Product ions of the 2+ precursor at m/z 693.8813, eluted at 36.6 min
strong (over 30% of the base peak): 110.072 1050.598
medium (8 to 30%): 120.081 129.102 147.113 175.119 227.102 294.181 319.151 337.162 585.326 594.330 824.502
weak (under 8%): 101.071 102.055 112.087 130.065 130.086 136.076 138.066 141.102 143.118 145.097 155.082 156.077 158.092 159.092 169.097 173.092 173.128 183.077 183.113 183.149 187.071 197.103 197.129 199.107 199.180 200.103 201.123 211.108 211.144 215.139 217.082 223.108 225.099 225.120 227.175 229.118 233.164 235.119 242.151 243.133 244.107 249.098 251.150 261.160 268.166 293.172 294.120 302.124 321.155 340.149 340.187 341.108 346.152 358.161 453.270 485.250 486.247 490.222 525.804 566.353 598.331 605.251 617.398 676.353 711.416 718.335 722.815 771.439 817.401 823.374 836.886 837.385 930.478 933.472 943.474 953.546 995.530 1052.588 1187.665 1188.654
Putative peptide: AQHPEILLFYR (0.99)
PTMs: none
Molecular formula: C66H99N17O16
Theoretical neutral mass: 1385.7456 Da
Error: +1.8 ppm
Intensity explained: 69%
Measured neutral mass: 1385.748 Da
Marked peaks: 101.07 = imm. Q; 102.06 = imm. E; 110.07 = imm. H; 112.09 = imm. R-NH3; 120.08 = imm. F; 136.08 = imm. Y; 158.09 = y1-NH3; 175.12 = y1; 183.08 = b2-NH3; 199.11 = int PE-CO; 199.18 = int IL-CO; 200.10 = b2; 215.14 = int EI-CO; 227.10 = int PE; 227.18 = int IL; 233.16 = int LF-CO; 235.12 = int HP; 243.13 = int EI; 261.16 = int LF; 319.15 = b3-H2O; 321.16 = y2-NH3; 337.16 = b3; 340.19 = int PEI; 453.27 = int PEIL; 485.25 = y3; 525.80 = y8++; 566.35 = int PEILL; 585.33 = y9-H2O++; 594.33 = y9++; 598.33 = y4; 711.42 = y5; 824.50 = y6; 953.55 = y7; 1050.60 = y8; 1187.67 = y9

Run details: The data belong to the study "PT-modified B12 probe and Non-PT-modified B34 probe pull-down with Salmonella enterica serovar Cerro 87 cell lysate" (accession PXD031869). The material is from Salmonella enterica subsp. enterica serovar Cerro. Digest: trypsin. Data acquired on Q Exactive.